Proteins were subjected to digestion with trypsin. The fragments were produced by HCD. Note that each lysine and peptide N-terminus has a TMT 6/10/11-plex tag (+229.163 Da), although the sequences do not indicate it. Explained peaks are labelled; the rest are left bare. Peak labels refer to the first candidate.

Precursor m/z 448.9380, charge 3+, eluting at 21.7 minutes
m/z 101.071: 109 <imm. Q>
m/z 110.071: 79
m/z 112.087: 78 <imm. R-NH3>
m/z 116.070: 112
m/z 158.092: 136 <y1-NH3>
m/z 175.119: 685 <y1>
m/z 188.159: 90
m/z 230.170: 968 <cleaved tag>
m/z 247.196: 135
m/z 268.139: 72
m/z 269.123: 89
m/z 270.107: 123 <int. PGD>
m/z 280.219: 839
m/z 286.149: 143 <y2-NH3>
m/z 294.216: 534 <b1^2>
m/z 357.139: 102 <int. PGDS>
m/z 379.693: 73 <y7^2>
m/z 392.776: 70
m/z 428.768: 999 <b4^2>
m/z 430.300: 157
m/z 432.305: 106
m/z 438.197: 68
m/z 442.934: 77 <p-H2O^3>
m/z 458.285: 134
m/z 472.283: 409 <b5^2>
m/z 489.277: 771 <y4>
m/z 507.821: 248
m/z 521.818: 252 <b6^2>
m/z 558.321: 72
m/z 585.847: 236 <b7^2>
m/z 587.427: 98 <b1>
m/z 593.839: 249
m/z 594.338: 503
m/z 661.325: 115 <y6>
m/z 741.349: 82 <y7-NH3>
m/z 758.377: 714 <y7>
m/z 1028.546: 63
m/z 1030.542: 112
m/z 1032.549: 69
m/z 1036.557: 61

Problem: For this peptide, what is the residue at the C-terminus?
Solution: Arginine, R.

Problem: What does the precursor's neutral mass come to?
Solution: 1343.792 Da, from (m/z − 1.00728) × 3.

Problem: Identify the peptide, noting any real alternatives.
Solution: KPGDSVQR - 90%

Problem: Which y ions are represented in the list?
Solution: y1, y4, y6 and y7.

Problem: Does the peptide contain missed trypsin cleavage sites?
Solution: None were missed.

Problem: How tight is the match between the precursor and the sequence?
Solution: Calculated m/z: 448.9382; error: -0.4 ppm.